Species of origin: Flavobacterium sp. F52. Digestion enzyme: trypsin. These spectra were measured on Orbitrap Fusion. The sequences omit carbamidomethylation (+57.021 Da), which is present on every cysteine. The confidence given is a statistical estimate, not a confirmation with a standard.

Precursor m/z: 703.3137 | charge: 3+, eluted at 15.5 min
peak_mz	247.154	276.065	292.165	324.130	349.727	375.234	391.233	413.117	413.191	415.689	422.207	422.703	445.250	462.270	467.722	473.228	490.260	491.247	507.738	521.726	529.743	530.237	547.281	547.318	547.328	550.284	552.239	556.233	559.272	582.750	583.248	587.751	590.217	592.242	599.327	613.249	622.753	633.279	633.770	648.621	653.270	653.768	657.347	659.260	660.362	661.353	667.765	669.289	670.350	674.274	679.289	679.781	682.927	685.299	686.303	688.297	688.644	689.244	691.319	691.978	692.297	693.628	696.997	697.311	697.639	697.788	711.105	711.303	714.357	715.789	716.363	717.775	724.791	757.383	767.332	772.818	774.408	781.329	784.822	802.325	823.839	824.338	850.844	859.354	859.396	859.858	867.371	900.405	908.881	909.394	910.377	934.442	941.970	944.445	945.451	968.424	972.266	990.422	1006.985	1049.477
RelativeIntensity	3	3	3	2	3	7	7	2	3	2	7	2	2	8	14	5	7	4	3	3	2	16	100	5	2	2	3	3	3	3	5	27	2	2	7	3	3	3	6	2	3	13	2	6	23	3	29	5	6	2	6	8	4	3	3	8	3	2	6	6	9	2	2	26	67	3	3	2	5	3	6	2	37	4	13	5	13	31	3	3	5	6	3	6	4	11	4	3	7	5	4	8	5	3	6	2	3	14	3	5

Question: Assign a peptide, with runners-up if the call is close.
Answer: {"KYVAHDETN[Deamidated]DCNIGDTVR": "almost certain"}

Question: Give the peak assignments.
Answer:
375.23	y3+ +TVR
490.26	y4+ +D
547.28	y5+ +G
660.36	y6+ +I
774.41	y7+ +N
934.44	y8+ +C
467.72	y8++
1049.48	y9+ +D
582.75	y10++ +N[Deamidated]
633.28	y11++ +T
697.79	y12++ +E
823.84	y14++ +HD
859.35	y15++ +A
908.88	y16++ +V
990.42	y17++ +Y
292.17	b2+ +KY
391.23	b3+ +V
462.27	b4+ +A
599.33	b5+ +H
714.36	b6+ +D
422.21	b7++ +E
944.45	b8+ +T
530.24	b9++ +N[Deamidated]
587.75	b10++ +D
667.77	b11++ +C
724.79	b12++ +N
781.33	b13++ +I
473.23	y4-NH3+
757.38	y7-NH3+
850.84	y15-NH3++
445.25	b4-NH3+
413.19	b7-H2O++
521.73	b9-NH3++
659.26	b11-NH3++
715.79	b12-H2O++
772.82	b13-NH3++
697.31	prec-H2O+++
697.64	prec-NH3+++
276.07	int(DC)
324.13	int(AHD)
824.34	y14++ M+1
859.86	y15++ M+1